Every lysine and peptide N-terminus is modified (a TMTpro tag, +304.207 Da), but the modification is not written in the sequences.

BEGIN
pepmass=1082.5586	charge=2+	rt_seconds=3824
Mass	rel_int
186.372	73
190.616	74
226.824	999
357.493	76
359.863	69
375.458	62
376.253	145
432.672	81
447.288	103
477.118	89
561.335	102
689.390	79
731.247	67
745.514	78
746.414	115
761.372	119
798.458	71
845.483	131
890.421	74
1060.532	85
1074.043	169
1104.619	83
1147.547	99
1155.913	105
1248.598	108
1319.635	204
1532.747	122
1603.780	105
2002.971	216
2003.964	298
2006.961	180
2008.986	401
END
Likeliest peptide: AANAGGVATSGLEMAQNAAR [0.99]
Formula: C82[13C]7H151N27[15N]2O31S; Matched intensity: 39%; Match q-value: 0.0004; Neutral mass: 2163.103 Da; Stretches of unproven order: G11-L12, M14-R20
Annotated peaks:
y13	1319.635
precursor-NH3(2+)	1074.043
b1	376.253
b7	845.483
y16	1532.747
y7	761.372
b6	746.414
y12	1248.598
y17	1603.780
b2	447.288
b3	561.335
y11	1147.547
y10	1060.532
b10	1104.619
b5	689.390
y8	890.421

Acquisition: enzyme=trypsin. Recorded on Orbitrap Fusion Lumos.